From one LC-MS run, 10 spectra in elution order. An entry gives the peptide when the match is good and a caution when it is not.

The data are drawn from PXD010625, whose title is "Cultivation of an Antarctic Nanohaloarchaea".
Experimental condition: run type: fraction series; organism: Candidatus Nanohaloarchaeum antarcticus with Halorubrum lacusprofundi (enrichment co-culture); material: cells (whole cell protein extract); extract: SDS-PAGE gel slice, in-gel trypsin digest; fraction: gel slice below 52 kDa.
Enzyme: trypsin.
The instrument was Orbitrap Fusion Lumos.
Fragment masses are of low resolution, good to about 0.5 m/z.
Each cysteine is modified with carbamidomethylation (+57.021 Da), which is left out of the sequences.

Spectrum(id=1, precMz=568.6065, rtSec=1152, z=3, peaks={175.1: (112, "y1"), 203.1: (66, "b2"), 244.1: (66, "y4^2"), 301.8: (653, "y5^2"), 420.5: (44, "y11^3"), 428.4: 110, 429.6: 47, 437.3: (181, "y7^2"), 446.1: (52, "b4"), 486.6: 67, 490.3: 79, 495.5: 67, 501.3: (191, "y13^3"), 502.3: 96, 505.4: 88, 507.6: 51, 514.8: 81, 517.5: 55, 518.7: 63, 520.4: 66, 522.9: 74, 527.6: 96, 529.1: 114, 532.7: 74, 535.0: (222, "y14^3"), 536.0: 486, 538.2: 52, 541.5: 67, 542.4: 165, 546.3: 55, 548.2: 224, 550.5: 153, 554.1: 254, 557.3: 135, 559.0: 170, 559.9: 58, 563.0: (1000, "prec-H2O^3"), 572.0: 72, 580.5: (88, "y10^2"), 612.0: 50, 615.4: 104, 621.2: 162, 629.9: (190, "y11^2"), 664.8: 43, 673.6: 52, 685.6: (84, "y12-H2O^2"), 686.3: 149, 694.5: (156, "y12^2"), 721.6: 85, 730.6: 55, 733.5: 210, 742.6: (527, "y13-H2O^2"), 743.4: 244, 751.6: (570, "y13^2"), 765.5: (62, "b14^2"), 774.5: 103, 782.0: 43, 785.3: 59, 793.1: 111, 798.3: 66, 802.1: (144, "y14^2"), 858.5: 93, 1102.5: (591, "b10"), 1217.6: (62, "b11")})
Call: TTNEVNGDRDDRGVR
Certainty: 0.99

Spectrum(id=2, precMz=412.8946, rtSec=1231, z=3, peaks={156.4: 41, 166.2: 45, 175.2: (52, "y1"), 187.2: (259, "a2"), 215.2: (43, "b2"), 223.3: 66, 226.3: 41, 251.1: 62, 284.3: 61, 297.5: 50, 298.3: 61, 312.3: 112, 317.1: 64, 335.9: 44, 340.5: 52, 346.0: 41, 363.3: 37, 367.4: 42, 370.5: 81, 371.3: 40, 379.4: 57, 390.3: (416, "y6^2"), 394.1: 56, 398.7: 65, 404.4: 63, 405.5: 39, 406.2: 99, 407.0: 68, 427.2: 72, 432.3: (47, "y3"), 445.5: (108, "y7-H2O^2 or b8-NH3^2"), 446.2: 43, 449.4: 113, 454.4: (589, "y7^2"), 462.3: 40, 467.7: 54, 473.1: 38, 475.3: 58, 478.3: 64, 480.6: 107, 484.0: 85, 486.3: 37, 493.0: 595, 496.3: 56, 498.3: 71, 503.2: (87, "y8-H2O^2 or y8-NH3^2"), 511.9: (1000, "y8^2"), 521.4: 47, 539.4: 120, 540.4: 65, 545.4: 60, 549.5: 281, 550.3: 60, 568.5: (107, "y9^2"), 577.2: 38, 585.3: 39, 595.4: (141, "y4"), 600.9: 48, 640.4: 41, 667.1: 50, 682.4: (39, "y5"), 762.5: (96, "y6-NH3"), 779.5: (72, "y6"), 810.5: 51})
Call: TIDKPSYTRR
Certainty: 0.99

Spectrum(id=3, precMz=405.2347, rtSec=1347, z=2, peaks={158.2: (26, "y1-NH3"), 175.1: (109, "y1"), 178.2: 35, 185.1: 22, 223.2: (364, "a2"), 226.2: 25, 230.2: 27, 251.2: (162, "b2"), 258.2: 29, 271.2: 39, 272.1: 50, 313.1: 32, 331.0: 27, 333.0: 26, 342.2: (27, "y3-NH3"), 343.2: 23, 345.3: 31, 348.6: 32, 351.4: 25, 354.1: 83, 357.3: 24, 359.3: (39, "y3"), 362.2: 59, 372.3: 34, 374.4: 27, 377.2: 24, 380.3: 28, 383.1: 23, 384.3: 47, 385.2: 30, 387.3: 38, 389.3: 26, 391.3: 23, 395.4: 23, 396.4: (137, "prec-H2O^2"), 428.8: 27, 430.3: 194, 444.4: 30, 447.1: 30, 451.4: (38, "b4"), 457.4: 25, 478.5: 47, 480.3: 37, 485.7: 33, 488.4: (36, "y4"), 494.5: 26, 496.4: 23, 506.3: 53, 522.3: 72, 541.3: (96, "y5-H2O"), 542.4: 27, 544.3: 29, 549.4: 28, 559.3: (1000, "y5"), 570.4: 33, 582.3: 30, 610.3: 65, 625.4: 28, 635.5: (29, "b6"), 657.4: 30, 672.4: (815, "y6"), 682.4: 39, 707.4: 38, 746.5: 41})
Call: HLAELAR
Certainty: 0.80

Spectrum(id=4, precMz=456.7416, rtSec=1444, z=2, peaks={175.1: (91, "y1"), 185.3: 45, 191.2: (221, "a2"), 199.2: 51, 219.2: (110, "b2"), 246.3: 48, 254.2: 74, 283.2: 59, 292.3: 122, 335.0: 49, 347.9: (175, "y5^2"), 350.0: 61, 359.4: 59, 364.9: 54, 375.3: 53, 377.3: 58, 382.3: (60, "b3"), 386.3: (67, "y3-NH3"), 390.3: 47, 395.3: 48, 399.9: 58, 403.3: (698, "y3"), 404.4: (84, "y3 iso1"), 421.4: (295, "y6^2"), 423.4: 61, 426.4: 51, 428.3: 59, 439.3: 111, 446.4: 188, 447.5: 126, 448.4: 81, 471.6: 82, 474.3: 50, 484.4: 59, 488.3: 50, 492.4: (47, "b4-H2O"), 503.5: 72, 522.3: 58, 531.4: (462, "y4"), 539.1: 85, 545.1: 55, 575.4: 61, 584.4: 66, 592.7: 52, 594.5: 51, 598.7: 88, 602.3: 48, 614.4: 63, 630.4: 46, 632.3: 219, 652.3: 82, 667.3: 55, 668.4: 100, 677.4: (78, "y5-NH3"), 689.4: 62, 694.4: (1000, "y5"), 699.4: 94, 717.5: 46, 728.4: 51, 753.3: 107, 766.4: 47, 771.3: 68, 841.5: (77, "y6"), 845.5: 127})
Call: AFYKPMR
Certainty: 0.75

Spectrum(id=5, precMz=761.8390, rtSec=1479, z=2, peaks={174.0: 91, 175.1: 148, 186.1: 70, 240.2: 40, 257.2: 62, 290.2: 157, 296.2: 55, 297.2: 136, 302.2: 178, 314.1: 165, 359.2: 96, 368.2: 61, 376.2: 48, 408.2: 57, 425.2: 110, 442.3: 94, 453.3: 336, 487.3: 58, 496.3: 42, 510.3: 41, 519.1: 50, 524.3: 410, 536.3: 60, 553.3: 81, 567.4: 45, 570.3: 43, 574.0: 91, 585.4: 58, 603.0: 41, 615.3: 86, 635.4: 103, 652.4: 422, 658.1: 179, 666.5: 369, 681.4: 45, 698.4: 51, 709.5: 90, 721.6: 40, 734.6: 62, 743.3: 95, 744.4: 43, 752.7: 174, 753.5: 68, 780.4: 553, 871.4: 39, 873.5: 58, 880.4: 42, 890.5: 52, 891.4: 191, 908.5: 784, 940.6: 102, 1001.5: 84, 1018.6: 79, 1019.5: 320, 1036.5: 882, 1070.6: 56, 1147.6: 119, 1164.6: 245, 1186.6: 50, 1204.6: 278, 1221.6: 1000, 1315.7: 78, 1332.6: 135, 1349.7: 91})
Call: not identified

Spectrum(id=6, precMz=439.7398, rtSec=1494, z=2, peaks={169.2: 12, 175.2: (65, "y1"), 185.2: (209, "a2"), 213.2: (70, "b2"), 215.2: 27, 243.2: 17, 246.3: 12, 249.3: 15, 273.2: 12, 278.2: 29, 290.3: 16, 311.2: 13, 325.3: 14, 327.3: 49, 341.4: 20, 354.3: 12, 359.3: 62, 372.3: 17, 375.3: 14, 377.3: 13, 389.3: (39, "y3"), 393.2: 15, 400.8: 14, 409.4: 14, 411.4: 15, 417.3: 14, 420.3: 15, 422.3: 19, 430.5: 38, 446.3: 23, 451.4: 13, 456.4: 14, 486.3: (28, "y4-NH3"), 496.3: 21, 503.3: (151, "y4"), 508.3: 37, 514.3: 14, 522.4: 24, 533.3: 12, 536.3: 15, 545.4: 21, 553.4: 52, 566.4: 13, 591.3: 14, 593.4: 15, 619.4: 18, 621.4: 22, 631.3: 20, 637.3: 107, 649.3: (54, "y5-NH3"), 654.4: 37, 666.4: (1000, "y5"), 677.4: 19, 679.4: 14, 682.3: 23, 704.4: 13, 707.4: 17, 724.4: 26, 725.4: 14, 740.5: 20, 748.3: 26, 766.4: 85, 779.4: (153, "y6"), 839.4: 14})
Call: VIYNVDR
Certainty: 0.98

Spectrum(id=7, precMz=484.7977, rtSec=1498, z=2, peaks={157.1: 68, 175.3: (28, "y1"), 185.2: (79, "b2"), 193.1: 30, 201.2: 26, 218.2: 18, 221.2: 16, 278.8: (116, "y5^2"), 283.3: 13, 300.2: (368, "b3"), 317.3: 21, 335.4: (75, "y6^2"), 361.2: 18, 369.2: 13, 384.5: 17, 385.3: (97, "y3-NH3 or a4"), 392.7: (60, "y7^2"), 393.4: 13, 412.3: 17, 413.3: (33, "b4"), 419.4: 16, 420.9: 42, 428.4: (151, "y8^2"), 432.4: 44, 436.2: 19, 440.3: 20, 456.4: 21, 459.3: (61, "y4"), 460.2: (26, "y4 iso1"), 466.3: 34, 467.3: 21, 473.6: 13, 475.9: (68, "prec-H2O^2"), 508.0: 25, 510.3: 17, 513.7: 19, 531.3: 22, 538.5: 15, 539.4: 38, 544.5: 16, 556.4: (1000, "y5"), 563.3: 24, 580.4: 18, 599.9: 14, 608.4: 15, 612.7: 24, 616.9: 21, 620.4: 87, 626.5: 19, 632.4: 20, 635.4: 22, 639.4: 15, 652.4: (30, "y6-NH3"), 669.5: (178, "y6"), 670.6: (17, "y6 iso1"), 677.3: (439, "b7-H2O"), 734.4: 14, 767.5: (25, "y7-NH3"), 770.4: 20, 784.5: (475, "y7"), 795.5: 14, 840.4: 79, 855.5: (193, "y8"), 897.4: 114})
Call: LADLPGKVR
Certainty: 0.98

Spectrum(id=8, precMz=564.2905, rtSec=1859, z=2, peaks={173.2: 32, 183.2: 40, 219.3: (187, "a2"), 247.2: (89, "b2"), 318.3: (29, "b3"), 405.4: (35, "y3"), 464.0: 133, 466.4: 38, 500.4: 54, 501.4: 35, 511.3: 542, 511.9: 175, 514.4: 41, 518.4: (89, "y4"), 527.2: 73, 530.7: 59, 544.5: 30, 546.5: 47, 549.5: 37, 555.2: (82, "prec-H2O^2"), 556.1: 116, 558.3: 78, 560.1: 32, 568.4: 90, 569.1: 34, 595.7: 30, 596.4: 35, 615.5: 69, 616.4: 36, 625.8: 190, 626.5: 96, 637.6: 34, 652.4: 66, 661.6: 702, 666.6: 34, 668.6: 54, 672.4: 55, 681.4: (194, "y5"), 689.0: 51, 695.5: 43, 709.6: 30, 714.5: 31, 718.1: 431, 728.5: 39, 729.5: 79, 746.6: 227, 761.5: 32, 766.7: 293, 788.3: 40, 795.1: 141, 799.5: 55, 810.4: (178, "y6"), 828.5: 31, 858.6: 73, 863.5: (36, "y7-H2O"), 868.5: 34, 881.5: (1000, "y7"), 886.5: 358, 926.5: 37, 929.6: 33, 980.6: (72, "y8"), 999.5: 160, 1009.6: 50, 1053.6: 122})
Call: FVAEYLTER
Certainty: 0.90

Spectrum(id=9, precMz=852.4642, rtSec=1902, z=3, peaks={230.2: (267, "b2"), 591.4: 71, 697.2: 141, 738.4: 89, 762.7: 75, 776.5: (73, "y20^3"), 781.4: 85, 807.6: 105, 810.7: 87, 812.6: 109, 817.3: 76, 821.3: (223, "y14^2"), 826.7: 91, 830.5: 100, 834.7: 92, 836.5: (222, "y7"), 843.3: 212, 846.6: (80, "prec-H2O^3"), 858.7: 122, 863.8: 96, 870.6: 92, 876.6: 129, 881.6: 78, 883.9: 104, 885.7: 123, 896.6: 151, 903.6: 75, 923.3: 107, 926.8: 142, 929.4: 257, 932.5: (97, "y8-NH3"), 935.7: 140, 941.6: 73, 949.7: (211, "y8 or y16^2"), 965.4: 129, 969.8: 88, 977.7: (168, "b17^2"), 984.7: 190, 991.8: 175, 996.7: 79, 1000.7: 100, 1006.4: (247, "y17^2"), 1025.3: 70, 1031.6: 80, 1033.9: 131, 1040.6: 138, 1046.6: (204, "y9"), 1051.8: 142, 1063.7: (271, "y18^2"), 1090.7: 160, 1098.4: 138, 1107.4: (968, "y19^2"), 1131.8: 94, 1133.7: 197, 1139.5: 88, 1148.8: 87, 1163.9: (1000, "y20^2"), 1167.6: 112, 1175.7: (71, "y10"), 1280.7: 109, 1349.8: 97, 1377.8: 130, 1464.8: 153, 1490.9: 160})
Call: TQISDLEQPVRIEPLPHQEVVK
Certainty: 0.90

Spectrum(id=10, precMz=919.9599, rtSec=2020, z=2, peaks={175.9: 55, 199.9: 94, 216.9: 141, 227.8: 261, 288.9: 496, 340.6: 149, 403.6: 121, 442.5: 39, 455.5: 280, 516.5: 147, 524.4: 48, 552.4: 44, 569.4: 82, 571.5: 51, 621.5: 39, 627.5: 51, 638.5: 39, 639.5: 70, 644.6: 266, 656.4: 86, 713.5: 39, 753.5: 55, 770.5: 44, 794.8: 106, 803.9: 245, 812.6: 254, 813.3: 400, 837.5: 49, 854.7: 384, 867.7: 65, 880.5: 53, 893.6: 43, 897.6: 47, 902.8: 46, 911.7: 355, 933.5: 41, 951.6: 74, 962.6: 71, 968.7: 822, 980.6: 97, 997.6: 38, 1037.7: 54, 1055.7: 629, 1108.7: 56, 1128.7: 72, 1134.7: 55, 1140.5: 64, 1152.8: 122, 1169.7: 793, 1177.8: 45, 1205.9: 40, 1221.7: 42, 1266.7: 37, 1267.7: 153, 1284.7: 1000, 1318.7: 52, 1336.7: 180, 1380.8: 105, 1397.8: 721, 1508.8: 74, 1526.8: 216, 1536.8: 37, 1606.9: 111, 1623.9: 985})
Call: not identified